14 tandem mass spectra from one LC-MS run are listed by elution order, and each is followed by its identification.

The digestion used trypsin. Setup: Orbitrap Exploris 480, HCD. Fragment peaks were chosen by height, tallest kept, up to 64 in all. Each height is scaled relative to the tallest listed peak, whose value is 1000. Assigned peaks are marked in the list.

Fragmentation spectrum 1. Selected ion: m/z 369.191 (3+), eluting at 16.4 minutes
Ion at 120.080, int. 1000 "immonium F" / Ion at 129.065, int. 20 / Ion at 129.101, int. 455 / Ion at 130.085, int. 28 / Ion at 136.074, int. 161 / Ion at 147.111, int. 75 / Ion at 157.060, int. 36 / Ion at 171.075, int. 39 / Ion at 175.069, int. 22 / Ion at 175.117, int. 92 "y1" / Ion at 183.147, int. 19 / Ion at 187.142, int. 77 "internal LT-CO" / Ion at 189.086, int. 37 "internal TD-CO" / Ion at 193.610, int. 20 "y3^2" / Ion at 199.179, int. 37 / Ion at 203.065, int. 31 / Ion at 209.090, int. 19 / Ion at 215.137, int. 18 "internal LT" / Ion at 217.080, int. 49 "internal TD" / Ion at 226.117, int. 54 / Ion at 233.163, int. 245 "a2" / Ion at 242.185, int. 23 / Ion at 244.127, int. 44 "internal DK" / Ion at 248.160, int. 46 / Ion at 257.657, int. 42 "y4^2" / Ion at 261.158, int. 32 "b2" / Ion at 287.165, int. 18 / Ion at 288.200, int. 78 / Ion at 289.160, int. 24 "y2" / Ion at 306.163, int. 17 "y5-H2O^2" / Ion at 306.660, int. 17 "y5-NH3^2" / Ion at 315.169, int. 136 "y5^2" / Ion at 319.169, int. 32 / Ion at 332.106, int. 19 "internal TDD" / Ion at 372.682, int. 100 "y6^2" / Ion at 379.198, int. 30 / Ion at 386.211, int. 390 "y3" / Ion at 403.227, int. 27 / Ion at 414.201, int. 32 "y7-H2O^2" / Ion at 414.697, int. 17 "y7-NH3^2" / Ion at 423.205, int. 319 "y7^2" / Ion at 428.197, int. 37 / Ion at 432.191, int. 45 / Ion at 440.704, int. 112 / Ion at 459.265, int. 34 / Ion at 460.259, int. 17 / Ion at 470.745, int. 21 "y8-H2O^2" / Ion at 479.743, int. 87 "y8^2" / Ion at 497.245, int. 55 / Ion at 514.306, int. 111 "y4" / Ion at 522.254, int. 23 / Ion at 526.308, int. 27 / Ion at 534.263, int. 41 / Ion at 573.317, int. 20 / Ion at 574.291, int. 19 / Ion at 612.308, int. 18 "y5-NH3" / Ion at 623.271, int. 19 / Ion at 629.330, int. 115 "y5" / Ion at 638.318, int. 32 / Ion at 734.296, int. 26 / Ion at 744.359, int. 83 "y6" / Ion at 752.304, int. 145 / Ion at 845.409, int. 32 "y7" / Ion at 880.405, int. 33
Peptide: FLTDDKPNR
Confidence in the match: near certain, 99%
Explained intensity: 62%
Backbone bonds with an ion: 8 of 8
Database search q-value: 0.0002

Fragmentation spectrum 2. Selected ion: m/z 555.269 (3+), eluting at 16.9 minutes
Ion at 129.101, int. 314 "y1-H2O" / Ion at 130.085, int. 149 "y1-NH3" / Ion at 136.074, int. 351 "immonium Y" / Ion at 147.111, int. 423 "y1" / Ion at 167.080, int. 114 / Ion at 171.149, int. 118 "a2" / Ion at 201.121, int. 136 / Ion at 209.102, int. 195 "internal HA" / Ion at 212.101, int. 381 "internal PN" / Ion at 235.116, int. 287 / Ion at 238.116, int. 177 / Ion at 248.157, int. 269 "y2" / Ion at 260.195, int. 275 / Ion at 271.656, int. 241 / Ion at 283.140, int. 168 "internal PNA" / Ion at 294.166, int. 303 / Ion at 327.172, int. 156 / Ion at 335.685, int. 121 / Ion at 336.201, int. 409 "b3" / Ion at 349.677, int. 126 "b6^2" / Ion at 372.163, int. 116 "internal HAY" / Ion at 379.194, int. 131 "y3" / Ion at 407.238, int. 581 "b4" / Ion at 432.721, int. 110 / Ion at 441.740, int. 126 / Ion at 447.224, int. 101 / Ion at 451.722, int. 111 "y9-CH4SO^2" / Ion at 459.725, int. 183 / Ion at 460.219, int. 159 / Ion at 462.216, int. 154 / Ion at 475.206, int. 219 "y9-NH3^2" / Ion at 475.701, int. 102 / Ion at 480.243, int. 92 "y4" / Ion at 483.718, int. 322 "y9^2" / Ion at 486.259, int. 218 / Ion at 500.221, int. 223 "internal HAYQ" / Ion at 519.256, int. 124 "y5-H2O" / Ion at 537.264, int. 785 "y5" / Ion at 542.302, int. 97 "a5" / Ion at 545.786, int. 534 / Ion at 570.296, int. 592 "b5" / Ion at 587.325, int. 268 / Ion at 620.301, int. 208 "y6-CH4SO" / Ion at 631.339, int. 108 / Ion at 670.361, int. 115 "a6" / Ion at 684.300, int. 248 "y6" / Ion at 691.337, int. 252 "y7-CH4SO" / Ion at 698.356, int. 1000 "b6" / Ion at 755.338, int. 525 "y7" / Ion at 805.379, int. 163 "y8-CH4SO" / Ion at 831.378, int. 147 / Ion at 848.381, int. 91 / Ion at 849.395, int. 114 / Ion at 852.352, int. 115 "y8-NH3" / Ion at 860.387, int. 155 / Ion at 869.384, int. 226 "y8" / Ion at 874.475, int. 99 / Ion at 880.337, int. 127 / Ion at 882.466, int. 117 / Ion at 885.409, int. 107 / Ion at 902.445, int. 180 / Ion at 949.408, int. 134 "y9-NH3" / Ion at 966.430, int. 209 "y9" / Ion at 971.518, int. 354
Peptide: VVHAYQPNAM[Oxidation]GTMTK
Confidence in the match: near certain, 99%
Explained intensity: 64%
Backbone bonds with an ion: 12 of 14
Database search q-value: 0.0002

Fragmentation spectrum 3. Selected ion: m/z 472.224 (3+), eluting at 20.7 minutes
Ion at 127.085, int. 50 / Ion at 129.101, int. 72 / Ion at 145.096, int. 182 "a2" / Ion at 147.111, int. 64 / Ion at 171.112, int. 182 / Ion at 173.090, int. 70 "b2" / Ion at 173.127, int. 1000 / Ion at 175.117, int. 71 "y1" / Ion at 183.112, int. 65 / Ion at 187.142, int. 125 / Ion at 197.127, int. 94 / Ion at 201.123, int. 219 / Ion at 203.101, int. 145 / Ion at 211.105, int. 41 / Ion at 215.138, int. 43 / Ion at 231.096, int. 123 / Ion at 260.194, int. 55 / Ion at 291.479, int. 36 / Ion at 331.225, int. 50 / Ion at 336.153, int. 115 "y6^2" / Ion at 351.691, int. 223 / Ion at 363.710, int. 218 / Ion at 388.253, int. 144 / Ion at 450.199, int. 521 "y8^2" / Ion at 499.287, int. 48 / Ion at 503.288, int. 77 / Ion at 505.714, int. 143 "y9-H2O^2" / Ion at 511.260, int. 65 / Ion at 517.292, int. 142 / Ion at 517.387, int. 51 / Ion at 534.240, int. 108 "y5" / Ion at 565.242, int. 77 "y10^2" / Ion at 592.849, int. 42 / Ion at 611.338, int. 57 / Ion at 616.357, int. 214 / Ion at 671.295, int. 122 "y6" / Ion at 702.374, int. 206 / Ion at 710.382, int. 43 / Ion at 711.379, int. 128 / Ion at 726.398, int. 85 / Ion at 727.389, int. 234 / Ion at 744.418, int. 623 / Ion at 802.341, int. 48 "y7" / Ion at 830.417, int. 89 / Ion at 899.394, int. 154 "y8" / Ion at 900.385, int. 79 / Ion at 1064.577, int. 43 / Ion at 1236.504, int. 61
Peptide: ATLTEPMHNGMGR
Confidence in the match: near certain, 99%
Explained intensity: 24%
Backbone bonds with an ion: 7 of 12
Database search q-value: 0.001

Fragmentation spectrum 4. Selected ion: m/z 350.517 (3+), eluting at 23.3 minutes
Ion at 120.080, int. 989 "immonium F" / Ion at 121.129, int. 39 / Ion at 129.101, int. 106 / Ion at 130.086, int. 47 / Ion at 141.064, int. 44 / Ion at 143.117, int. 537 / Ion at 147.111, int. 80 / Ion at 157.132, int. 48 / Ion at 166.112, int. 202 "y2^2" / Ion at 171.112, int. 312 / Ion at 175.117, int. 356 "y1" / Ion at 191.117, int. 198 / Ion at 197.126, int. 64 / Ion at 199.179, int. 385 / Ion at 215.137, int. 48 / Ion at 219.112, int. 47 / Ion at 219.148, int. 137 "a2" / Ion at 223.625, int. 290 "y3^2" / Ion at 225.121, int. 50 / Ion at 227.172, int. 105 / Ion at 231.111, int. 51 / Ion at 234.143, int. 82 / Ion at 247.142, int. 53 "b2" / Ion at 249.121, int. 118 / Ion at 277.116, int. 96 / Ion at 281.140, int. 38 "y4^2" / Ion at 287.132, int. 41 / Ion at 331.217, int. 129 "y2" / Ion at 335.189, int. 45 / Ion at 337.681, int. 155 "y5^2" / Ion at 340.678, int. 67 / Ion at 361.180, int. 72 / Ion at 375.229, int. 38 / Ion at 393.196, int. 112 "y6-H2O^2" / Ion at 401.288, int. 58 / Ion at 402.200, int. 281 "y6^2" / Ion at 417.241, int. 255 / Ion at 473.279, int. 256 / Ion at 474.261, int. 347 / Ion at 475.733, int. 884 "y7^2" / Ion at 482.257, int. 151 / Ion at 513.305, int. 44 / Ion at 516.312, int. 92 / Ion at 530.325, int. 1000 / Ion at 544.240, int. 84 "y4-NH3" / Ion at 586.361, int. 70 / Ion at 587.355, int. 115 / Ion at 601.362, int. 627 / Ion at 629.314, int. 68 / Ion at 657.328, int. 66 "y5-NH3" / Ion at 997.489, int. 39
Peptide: VFELDDRR
Confidence in the match: near certain, 99%
Explained intensity: 39%
Backbone bonds with an ion: 7 of 7
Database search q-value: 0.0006

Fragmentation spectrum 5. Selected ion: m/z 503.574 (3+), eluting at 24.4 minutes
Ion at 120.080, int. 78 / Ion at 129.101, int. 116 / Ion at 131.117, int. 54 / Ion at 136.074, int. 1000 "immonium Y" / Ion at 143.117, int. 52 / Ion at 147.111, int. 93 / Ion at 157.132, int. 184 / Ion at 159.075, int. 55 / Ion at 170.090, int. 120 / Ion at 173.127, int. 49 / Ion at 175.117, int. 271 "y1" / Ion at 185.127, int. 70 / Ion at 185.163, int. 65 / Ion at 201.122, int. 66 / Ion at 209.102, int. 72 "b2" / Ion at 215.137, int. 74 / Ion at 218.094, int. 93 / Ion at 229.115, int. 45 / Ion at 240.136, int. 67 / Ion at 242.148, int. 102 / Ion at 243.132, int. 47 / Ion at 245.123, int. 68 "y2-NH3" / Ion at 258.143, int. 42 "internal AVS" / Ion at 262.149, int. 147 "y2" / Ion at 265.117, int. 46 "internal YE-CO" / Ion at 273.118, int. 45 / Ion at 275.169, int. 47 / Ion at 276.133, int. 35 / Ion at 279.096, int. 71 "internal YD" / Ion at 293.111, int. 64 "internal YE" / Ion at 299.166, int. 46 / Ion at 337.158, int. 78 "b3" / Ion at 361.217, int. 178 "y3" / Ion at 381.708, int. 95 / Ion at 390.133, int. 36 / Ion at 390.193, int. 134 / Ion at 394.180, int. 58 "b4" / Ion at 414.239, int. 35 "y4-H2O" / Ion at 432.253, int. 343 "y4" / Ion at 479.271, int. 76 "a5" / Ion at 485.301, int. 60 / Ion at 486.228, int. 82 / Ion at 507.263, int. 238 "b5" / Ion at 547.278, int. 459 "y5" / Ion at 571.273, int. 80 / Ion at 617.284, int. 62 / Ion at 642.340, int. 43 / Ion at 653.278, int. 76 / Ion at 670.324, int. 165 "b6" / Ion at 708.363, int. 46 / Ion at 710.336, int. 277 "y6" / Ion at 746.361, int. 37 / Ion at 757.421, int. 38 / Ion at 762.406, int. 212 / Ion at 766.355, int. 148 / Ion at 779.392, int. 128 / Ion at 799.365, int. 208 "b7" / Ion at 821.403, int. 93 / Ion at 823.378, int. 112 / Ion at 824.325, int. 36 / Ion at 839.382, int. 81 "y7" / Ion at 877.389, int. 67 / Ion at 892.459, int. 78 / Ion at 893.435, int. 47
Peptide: AHQGLYEYDAVSR
Confidence in the match: near certain, 99%
Explained intensity: 55%
Backbone bonds with an ion: 11 of 12
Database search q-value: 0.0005

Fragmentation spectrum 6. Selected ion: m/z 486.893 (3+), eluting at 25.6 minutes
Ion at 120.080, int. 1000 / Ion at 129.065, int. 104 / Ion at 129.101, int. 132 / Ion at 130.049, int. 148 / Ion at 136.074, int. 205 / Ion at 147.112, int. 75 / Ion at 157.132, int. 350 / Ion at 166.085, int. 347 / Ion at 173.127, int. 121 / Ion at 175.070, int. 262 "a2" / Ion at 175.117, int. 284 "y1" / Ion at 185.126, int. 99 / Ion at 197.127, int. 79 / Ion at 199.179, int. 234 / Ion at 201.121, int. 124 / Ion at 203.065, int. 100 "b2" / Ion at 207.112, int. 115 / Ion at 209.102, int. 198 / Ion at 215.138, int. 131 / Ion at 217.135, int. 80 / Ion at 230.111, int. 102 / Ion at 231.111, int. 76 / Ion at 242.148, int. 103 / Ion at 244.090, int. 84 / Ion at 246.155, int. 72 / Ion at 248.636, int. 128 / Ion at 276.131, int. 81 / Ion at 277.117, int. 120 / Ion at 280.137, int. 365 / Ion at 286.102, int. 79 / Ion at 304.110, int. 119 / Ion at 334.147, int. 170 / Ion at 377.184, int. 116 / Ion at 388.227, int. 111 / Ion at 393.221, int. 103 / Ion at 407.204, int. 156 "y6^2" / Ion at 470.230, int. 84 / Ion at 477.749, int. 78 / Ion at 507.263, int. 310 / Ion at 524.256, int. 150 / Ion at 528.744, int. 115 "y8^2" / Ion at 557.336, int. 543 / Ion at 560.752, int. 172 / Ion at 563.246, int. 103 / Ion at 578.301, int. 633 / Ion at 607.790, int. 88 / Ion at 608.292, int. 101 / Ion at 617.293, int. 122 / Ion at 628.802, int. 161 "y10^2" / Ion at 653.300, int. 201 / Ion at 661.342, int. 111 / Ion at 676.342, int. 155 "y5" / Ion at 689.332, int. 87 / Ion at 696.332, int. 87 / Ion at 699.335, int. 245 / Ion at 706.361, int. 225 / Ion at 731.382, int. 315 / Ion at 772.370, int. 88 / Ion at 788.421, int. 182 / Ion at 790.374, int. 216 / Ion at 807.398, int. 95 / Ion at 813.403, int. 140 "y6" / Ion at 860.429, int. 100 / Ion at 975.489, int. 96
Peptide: DSSINEHIEQMR
Confidence in the match: very likely, 90%
Explained intensity: 12%
Backbone bonds with an ion: 5 of 11
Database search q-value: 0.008
Probably mixed in: AHAPFETQANFAR (3+), giving b2 209.102, y2 246.155, b3 280.137, y3 393.221, y4 507.263, b5 524.256, y5 578.301, b6 653.300, y6 706.361

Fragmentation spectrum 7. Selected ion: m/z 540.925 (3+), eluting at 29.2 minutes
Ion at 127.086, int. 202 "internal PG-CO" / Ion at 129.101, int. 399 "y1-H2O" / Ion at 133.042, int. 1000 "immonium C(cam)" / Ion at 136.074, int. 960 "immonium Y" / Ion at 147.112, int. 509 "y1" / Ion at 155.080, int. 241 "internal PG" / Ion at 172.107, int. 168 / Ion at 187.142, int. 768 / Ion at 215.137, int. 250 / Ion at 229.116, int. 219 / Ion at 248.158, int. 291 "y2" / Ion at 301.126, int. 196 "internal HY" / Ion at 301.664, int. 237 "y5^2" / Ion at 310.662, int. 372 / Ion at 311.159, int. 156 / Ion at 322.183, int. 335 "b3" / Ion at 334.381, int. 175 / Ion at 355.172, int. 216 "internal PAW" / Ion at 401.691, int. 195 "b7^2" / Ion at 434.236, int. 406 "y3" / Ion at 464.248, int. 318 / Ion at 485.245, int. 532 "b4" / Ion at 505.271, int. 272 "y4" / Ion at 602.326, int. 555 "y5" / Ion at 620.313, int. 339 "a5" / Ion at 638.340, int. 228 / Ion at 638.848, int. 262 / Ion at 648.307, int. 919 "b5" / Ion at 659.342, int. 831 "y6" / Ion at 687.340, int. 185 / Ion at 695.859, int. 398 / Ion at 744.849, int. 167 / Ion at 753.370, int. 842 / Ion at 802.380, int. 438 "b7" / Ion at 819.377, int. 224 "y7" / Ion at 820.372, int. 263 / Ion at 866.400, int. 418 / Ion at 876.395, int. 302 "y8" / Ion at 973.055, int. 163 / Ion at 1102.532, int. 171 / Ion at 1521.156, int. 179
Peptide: LAHYYPGC[Carbamidomethyl]GPAWTK
Confidence in the match: near certain, 99%
Explained intensity: 63%
Backbone bonds with an ion: 11 of 13
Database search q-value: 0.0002

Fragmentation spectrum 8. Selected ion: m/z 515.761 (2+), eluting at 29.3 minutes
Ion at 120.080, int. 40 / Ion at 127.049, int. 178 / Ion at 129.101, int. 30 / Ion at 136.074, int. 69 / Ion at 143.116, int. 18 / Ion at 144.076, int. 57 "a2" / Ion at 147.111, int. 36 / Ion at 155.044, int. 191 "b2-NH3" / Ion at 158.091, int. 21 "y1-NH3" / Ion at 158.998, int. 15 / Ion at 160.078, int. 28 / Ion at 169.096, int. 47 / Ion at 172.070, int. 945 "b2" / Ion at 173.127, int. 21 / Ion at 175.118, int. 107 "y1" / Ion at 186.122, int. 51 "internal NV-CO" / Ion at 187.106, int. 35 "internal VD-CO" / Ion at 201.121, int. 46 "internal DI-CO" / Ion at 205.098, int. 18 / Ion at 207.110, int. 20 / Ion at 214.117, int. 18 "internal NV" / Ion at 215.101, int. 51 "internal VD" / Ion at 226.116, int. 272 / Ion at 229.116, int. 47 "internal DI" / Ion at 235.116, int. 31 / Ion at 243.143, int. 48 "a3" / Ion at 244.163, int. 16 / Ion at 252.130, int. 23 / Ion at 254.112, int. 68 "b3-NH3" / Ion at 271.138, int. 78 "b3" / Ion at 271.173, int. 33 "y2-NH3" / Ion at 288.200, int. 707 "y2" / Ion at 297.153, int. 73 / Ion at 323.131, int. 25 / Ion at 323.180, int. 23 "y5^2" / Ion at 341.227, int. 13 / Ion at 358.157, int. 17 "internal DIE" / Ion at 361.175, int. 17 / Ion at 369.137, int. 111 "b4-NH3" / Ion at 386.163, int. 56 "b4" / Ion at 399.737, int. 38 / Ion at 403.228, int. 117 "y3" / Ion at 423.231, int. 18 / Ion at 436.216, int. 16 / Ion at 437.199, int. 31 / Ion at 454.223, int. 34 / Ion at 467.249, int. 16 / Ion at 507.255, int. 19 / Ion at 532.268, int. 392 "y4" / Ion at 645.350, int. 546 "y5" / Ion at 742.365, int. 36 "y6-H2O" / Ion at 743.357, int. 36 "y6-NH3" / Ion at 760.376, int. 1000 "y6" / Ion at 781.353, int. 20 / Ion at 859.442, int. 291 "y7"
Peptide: GNVDIEDLR
Confidence in the match: near certain, 99%
Explained intensity: 81%
Backbone bonds with an ion: 7 of 8
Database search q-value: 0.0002

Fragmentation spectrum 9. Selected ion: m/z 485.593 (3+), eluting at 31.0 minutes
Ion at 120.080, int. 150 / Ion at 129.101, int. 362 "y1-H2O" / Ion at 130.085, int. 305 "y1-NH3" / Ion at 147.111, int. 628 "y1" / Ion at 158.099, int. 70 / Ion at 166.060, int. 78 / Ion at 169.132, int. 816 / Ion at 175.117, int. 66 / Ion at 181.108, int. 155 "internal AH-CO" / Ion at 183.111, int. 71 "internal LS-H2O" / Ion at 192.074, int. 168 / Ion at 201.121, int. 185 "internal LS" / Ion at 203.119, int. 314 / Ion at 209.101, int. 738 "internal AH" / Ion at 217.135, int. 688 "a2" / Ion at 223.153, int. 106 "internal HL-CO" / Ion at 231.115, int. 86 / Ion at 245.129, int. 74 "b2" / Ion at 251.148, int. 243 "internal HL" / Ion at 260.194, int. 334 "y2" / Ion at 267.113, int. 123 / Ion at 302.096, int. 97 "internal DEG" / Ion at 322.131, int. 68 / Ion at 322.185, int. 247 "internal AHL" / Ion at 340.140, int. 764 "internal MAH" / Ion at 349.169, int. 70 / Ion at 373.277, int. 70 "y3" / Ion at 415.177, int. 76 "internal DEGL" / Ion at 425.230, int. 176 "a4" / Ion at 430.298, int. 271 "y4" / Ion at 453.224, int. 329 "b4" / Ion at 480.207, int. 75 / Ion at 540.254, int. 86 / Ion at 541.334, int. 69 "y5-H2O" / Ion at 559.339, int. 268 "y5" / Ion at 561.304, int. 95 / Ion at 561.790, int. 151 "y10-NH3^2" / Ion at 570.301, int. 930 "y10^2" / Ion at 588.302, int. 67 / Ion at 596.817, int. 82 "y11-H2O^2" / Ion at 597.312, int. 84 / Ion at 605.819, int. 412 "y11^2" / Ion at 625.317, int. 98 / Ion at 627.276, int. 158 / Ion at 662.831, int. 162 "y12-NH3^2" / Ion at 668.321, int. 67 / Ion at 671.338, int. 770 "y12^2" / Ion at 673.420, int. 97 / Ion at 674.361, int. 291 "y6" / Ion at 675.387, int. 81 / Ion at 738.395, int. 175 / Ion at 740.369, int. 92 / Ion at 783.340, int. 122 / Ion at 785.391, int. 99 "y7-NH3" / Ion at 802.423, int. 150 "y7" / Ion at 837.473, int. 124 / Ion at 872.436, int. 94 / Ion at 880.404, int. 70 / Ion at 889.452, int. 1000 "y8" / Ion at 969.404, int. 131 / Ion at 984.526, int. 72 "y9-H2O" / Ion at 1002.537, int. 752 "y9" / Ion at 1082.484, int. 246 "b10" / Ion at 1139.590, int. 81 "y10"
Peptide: IMAHLSQDEGLLK
Confidence in the match: near certain, 99%
Explained intensity: 75%
Backbone bonds with an ion: 12 of 12
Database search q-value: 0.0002

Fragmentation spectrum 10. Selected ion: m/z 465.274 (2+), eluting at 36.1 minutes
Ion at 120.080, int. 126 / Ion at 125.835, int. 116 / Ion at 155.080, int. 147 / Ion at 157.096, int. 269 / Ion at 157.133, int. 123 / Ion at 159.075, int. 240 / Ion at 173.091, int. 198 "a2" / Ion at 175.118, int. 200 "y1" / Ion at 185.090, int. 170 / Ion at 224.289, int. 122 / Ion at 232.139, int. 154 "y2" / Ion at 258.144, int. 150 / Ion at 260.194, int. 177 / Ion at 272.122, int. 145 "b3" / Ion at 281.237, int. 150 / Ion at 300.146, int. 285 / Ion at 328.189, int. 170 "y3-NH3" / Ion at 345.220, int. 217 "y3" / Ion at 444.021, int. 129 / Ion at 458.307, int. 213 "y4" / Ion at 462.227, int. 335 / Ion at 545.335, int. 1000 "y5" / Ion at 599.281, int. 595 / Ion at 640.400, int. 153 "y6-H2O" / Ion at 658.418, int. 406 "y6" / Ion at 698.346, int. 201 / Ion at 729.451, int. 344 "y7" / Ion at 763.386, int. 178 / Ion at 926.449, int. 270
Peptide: EAALSLLGR
Confidence in the match: near certain, 99%
Explained intensity: 46%
Backbone bonds with an ion: 7 of 8
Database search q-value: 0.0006

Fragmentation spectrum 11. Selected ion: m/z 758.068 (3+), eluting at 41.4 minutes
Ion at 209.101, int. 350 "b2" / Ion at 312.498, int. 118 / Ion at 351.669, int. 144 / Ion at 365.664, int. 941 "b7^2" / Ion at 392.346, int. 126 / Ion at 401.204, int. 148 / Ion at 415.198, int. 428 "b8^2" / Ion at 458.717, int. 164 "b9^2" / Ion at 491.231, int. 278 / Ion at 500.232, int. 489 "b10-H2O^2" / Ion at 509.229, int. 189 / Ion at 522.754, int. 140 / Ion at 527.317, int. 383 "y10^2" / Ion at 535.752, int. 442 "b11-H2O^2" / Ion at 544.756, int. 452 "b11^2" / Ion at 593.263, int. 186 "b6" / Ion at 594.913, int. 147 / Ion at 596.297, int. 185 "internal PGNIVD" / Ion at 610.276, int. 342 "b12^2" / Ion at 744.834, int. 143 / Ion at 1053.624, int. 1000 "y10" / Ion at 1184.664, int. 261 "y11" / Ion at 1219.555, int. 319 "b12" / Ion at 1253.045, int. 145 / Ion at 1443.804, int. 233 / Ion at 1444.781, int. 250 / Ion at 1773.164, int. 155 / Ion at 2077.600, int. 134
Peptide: HATEPGHVSTAMPGNIVDVLVK
Confidence in the match: very likely, 90%
Explained intensity: 72%
Backbone bonds with an ion: 7 of 21
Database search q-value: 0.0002

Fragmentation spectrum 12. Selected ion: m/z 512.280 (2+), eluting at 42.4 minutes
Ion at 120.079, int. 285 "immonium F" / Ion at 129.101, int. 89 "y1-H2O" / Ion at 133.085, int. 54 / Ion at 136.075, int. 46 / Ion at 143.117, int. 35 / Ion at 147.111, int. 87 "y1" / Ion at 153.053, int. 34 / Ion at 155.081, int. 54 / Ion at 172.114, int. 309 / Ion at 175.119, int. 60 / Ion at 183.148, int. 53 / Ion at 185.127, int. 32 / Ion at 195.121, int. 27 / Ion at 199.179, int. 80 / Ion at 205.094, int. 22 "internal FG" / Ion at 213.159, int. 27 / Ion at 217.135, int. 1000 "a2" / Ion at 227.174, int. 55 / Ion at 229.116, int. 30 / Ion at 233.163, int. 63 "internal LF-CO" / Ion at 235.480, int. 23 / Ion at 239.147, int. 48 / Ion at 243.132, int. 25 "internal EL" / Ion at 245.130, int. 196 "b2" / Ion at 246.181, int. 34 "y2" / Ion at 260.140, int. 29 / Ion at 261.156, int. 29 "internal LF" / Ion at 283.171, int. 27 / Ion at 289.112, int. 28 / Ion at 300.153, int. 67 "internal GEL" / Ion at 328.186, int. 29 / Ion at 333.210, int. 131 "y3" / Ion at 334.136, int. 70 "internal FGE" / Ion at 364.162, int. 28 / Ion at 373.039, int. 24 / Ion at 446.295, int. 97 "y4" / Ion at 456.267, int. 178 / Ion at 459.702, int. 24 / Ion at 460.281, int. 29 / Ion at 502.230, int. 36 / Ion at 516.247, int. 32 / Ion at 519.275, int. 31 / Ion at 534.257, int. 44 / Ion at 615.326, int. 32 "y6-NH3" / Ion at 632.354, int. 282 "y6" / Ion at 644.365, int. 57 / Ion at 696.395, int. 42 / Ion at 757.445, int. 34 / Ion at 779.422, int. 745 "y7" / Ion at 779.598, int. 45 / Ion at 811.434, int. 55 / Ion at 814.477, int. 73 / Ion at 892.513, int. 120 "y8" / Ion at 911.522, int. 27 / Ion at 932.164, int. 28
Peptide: MLFGELSVK
Confidence in the match: near certain, 99%
Explained intensity: 64%
Backbone bonds with an ion: 7 of 8
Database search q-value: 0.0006

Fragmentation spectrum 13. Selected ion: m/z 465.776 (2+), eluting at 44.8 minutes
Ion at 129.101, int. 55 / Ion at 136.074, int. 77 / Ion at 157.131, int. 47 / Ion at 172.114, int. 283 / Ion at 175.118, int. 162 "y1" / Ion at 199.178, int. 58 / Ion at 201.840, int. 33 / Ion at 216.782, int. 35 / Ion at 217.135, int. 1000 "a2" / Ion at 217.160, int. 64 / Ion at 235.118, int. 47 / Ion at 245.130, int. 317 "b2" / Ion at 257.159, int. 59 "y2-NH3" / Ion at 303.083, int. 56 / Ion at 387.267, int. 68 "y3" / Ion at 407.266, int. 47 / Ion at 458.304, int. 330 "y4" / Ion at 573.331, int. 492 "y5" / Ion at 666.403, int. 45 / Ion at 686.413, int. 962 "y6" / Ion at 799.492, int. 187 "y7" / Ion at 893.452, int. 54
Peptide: MLLDALVR
Confidence in the match: near certain, 99%
Explained intensity: 80%
Backbone bonds with an ion: 6 of 7
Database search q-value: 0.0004

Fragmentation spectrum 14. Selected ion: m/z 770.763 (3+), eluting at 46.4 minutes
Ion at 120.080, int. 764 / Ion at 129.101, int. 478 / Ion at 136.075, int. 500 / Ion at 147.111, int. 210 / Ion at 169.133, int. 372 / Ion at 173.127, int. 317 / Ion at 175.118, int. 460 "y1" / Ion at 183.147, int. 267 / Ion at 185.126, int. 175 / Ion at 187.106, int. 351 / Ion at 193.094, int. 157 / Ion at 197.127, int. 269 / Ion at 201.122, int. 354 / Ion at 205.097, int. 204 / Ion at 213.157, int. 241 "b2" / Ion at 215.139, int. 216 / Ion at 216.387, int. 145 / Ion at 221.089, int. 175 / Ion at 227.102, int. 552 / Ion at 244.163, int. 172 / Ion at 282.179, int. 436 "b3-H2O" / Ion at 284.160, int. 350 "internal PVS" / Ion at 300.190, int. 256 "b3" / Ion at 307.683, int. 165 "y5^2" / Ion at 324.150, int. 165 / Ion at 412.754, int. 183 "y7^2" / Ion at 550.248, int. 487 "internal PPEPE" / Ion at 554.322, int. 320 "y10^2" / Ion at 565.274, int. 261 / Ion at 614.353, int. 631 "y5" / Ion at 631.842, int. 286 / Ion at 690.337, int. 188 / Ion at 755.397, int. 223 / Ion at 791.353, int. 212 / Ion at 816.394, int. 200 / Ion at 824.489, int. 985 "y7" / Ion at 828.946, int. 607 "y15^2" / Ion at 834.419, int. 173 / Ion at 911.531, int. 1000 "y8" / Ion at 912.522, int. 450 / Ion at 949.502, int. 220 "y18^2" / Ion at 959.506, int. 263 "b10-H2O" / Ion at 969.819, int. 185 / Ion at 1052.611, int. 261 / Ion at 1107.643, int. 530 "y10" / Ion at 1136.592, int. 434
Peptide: VLSLPGSPPEPEPVSPLPTQLR
Confidence in the match: very likely, 90%
Explained intensity: 45%
Backbone bonds with an ion: 9 of 21
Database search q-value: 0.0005